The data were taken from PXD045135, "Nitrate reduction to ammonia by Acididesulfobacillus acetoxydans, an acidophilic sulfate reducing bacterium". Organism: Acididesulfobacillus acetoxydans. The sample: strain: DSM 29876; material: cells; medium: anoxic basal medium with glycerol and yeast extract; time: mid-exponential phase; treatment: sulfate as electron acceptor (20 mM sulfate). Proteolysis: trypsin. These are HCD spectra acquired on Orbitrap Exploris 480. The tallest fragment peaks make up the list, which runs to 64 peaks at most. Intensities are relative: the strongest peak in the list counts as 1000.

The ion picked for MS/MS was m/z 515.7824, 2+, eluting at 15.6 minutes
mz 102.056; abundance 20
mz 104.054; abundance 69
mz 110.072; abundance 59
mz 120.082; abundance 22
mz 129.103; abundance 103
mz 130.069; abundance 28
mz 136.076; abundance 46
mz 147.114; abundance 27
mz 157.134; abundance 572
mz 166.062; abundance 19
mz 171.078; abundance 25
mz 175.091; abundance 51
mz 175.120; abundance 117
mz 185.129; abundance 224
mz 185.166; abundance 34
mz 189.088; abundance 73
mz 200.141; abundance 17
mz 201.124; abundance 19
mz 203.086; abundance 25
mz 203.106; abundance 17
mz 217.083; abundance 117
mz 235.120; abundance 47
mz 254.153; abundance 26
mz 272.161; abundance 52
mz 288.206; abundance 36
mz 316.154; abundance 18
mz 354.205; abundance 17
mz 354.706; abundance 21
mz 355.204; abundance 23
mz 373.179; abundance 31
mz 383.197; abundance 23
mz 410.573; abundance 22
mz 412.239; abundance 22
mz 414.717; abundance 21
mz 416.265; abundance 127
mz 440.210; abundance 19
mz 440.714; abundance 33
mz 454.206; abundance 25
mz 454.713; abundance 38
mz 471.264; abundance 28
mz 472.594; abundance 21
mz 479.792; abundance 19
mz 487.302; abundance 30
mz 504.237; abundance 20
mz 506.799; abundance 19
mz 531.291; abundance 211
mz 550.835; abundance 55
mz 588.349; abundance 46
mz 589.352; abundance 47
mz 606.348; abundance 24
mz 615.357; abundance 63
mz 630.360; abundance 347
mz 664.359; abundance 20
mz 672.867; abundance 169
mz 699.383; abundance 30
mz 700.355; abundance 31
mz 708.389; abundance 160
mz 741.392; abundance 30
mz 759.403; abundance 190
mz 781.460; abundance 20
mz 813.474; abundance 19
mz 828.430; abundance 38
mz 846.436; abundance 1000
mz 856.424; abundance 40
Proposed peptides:
- ALSEVDQIR | 99%
Mods: none
Elemental formula: C43H75N13O16
Theoretical neutral mass: 1029.5455 Da
Mass error: +4.6 ppm
Matched intensity: 66%
Backbone bonds with an ion: 7 of 8
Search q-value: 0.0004
Protein: ACT domain-containing protein (DEACI_0380, A0A8S0Y3W8)
Protein positions: 68-76
Taxon: Acididesulfobacillus acetoxydans
Measured neutral mass: 1029.550 Da
Order not shown by the fragments: A1-L2
Ions assigned: 175.120: y1, 288.206: y2, 416.265: y3, 531.291: y4, 630.360: y5, 759.403: y6, 846.436: y7, 185.129: b2, 272.161: b3, 741.392: y6-H2O, 828.430: y7-H2O, 414.717: y7-H2O++, 254.153: b3-H2O, 383.197: b4-H2O, 157.134: a2, 189.088: internal SE-CO, 201.124: internal LS, 217.083: internal SE, 316.154: internal SEV, 102.056: immonium E